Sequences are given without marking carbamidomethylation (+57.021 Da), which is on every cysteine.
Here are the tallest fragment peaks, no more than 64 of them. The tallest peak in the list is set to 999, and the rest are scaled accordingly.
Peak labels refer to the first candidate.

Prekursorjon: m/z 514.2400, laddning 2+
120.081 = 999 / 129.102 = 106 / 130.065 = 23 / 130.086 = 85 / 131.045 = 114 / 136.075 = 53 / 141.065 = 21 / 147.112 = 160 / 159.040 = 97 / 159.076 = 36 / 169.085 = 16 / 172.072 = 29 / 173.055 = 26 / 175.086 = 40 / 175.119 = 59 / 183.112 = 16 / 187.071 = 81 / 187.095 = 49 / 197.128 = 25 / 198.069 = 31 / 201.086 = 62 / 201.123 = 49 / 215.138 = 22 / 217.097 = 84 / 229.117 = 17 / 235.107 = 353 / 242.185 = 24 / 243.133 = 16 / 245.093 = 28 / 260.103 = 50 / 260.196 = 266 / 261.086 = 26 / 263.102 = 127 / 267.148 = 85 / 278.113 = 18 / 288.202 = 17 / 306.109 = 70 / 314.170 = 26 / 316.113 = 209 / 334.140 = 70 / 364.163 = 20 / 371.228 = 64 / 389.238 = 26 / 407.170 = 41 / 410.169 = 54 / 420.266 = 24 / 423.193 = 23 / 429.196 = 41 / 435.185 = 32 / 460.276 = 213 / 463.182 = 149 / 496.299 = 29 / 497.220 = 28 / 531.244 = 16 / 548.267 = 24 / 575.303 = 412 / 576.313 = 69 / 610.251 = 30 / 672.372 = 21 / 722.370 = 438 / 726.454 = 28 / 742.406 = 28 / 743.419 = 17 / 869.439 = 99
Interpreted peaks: imm(F) (120.081), y1-H2O (129.102), y1-NH3 (130.086), a1 (131.045), y1 (147.112), b1 (159.040), internal DA-CO (159.076), internal DA (187.071), internal AE (201.086), internal EI-CO (215.138), internal FD-CO (235.107), y2-H2O (242.185), internal EI (243.133), y2 (260.196), internal FD (263.102), a2 (278.113), b2 (306.109), internal AEI (314.170), internal DAE (316.113), internal FDA (334.140), y3-H2O (371.228), y3 (389.238), internal FFD (410.169), internal DAEI (429.196), y4 (460.276), internal FDAE (463.182), y5 (575.303), y6 (722.370), y7 (869.439)
Proposed peptides:
1) [+43.0058]-DFFDAEIK | 99%
Theoretical neutral mass: 1026.4658 Da; Mass error: -0.4 ppm; Share of listed intensity explained: 79%; Protein: Bifunctional glutamate/proline--tRNA ligase (EPRS1, P07814); Protein positions: 1062-1069; Observed mass: 1026.465 Da

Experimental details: Origin (species): Homo sapiens. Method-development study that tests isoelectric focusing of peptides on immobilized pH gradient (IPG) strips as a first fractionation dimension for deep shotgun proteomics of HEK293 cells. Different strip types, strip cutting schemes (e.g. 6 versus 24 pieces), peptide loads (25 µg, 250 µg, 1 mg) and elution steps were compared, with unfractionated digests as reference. Recorded for this sample: run type: fraction series; strain: HEK293; material: cells; dose: 250 µg peptide; fraction: 01. The peptides come from proteins digested with trypsin. The spectra were recorded with HCD fragmentation.